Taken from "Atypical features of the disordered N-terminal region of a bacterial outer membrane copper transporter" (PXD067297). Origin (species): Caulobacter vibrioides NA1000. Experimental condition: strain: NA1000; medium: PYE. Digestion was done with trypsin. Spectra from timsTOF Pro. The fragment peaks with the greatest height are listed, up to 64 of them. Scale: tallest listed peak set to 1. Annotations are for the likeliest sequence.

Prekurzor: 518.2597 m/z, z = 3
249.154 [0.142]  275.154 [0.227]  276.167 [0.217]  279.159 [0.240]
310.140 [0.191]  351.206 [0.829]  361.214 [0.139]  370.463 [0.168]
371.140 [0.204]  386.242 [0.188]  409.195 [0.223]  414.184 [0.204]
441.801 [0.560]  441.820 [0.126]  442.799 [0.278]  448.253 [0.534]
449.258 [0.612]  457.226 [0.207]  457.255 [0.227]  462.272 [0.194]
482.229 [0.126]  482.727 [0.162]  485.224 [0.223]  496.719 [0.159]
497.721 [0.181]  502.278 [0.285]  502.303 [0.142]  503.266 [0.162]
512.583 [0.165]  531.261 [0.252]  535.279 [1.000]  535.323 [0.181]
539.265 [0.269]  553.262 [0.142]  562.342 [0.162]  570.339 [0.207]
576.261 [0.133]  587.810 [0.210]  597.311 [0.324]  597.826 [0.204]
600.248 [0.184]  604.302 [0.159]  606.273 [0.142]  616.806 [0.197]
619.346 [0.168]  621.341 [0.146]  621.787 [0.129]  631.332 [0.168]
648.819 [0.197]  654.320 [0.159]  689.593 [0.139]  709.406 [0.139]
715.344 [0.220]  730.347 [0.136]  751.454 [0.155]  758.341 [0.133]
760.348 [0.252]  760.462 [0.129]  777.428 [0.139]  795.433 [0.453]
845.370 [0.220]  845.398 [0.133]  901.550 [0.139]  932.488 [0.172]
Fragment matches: [(535.279, "y(9)++"), (351.206, "y(3)+"), (448.253, "y(4)+"), (795.433, "y(7)+"), (485.224, "internal N[Ammonia-loss]IHH"), (845.370, "b(7)+"), (371.140, "b(3)+"), (414.184, "b(7)-H2O++"), (932.488, "y(8)+"), (631.332, "y(11)-H2O++"), (512.583, "p-NH3+++"), (496.719, "b(8)++"), (553.262, "b(9)++"), (777.428, "y(7)-H2O+"), (758.341, "b(6)+"), (621.787, "b(11)-NH3++")]
Top candidate: C[Carbamidomethyl]IN[Ammonia-loss]IHHSFLPGFK
Chance of being right: 70%
Competing matches: none
Measured neutral mass: 1551.757 Da